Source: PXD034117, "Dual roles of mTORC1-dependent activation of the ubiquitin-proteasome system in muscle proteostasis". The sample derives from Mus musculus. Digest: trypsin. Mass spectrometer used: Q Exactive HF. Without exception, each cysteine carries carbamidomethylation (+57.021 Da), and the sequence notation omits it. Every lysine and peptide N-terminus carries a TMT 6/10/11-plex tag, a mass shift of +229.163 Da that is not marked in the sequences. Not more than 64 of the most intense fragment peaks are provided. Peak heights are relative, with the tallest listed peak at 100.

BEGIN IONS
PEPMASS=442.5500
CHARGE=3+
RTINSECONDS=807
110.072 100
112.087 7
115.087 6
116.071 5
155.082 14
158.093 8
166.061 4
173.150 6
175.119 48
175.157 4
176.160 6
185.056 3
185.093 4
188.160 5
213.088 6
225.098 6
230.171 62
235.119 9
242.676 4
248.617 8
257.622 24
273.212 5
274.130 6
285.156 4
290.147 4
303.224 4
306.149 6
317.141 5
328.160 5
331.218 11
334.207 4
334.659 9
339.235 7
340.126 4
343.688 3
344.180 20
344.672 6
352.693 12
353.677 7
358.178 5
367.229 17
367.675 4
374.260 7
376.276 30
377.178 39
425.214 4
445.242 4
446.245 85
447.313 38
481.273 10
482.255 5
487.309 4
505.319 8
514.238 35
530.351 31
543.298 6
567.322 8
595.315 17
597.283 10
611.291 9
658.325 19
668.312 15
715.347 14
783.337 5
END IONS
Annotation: 110.072 -> Imm-H, 112.087 -> Imm-R-17, 155.082 -> int(GP), 158.093 -> y1-17, 175.119 -> y1, 185.093 -> int(DP-28), 213.088 -> int(DP), 225.098 -> int(HS), 230.171 -> intact tag, 235.119 -> int(PH), 248.617 -> y4-18(2+), 257.622 -> y4(2+), 290.147 -> y2, 303.224 -> a1, 306.149 -> y5(2+), 331.218 -> b1, 334.659 -> y6(2+), 340.126 -> int(HSD), 377.178 -> y3, 446.245 -> b2, 514.238 -> y4, 543.298 -> b3, 611.291 -> y5, 658.325 -> b4, 668.312 -> y6, 715.347 -> b5, 783.337 -> y7
Proposed peptide: TDPDGPHSDR
Reliability: 0.99
Molecular formula: C51[13C]4H85N16[15N]O21; Error: +5.4 ppm; Explained intensity: 63%; Backbone bonds with an ion: 9 of 9; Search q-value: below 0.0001; Protein: Dipeptidyl peptidase 8 (Dpp8, Q80YA7); Residues: 83-92; Measured neutral mass: 1324.628 Da; Order not shown by the fragments: none